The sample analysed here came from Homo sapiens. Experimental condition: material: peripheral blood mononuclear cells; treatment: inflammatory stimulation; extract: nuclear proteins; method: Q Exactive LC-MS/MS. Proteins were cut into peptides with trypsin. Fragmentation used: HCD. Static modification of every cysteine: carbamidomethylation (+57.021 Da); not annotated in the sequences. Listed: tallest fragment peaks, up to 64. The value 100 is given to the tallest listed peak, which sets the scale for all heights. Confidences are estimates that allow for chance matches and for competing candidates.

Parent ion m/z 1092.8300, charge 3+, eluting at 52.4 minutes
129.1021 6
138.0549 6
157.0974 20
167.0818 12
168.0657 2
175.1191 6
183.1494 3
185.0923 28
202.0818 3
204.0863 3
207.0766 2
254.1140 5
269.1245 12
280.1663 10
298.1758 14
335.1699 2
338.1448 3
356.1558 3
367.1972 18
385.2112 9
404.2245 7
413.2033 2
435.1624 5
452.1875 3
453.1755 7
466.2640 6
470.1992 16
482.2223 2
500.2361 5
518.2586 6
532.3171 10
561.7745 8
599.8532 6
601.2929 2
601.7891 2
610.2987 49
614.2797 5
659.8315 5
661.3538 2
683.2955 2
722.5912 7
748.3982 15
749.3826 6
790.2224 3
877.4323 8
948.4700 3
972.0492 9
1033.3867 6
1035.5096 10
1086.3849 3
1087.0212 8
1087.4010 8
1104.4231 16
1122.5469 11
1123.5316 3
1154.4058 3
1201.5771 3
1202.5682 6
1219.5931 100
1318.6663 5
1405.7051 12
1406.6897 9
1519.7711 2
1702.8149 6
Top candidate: SPISDNSGCDAPGNSNPSLSVPSSAESEKQTR via the M+1 peak (confidence 55%) or SPISDNSGCDAPGN(+0.98)SNPSLSVPSSAESEKQTR (confidence 20%) or SPISDNSGCDAPGNSN(+0.98)PSLSVPSSAESEKQTR (confidence 10%)
Protein match: Protein SCAF11 (SCAF11, Q99590)
Protein's organism: Homo sapiens
Neutral mass: 3275.468 Da (M+1 peak)
Assignments, taking the likeliest candidate: y(1) = 175.1191; y(3) = 404.2245; y(4) = 532.3171; y(5) = 661.3538; y(6) = 748.3982; y(7) = 877.4323; y(8) = 948.4700; y(9) = 1035.5096; y(9)²⁺ = 518.2586; y(10) = 1122.5469; y(10)²⁺ = 561.7745; y(11) = 1219.5931; y(11)²⁺ = 610.2987; y(12) = 1318.6663; y(12)²⁺ = 659.8315; y(13) = 1405.7051; b(2) = 185.0923; b(3) = 298.1758; b(4) = 385.2112; b(5) = 500.2361; b(6) = 614.2797; b(10) = 1033.3867; b(11) = 1104.4231; y(11)-H2O = 1201.5771; y(11)-NH3 = 1202.5682; y(11)-H2O²⁺ = 601.2929; y(11)-NH3²⁺ = 601.7891; b(2)-H2O = 167.0818; b(3)-H2O = 280.1663; b(4)-H2O = 367.1972; b(5)-H2O = 482.2223; b(7)-H2O = 683.2955; b(11)-NH3 = 1087.4010; a(2) = 157.0974; NS internal = 202.0818; PGN internal = 269.1245; PGNS internal = 356.1558; PISD internal = 413.2033; PGNSN internal = 470.1992